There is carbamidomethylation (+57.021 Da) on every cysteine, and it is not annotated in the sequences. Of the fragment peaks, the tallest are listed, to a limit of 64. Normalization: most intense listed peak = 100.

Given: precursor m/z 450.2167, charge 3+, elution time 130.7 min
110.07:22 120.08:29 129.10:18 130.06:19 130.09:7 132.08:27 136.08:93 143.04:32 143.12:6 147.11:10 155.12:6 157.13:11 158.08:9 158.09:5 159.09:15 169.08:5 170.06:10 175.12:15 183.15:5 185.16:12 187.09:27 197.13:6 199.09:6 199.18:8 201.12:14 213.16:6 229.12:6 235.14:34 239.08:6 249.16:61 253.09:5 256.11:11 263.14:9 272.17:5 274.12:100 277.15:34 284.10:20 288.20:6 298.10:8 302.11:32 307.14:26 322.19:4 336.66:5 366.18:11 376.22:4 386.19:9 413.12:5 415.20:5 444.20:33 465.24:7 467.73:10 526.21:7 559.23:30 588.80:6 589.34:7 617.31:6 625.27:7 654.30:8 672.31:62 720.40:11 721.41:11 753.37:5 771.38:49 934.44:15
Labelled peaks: Imm-H 110.07, y(1)-H2O 129.10, y(1)-NH3 130.09, Imm-Y 136.08, y(1) 147.11, Imm-W 159.09, int. VL-CO 185.16, int. LD-CO 201.12, int. VL 213.16, int. LD 229.12, int. YV-CO 235.14, int. LY-CO 249.16, int. DH 253.09, int. YV 263.14, a(2) 274.12, int. LY 277.15, b(2)-H2O 284.10, int. HC 298.10, b(2) 302.11, y(2) 307.14, y(5)++ 336.66, int. LDH 366.18, int. LYV 376.22, y(6)++ 386.19, int. DHC 413.12, b(3) 415.20, y(3) 444.20, int. VLDH 465.24, y(7)++ 467.73, int. LDHC 526.21, y(4) 559.23, y(9)++ 617.31, y(5)-H2O 654.30, y(5) 672.31, y(6)-H2O 753.37, y(6) 771.38, y(7) 934.44
Assignment: DWLYVLDHCK
Match confidence: 99%
Modified residues: only the fixed ones | Explained intensity: 73% | Observed mass: 1347.628 Da | Order taken from the database: none

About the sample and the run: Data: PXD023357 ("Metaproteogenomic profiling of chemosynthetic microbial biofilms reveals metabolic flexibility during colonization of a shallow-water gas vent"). Recorded for this sample: organism: microbial mat metagenome (Epsilon- and Gammaproteobacteria); material: filamentous microbial biofilm; setting: shallow-water marine gas vent, about 3 m depth; extract: total protein, Laemmli buffer and urea, in-gel trypsin digest; method: label-free nanoLC-MS/MS, C18, Q Exactive HF, data-dependent acquisition. The digesting enzyme was trypsin.